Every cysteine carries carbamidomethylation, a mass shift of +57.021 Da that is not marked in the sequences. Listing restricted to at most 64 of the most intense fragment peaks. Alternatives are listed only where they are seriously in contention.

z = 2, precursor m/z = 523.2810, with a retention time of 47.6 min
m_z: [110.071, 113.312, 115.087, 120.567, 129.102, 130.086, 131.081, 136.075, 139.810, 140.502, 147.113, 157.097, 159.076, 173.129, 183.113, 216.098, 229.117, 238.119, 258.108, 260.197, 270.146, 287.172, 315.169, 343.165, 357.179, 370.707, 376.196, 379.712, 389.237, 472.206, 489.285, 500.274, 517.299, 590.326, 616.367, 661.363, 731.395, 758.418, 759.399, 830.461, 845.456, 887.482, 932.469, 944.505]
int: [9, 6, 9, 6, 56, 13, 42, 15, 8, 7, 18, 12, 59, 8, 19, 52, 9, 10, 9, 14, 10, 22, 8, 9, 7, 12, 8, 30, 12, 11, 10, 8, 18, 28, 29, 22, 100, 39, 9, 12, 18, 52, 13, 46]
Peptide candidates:
* TGGVDVQELK [0.99]
PTMs: none
Theoretical neutral mass: 1044.5451 Da
Error: +2.2 ppm
Intensity explained: 66%
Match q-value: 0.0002
Organism: Ramazzottius varieornatus
Precursor neutral mass: 1044.547 Da
Fragment matches: y_1-H2O = 129.102, y_1-NH3 = 130.086, a_2 = 131.081, y_1 = 147.113, internal GV = 157.097, b_2 = 159.076, b_3 = 216.098, internal QE = 258.108, y_2 = 260.197, a_4 = 287.172, b_4 = 315.169, internal VQE = 357.179, y_3 = 389.237, internal DVQE = 472.206, y_4-NH3 = 500.274, y_4 = 517.299, y_5 = 616.367, y_6 = 731.395, y_7 = 830.461, y_8 = 887.482, y_9 = 944.505

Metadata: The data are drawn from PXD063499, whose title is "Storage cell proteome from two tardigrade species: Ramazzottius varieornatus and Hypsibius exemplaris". Species listed for the study: Ramazzottius varieornatus and Hypsibius exemplaris. The sample: material: storage cells; treatment: starved 48 h. The peptides come from proteins digested with trypsin. Mass spectrometer: Orbitrap Exploris 480. Fragmentation method: HCD.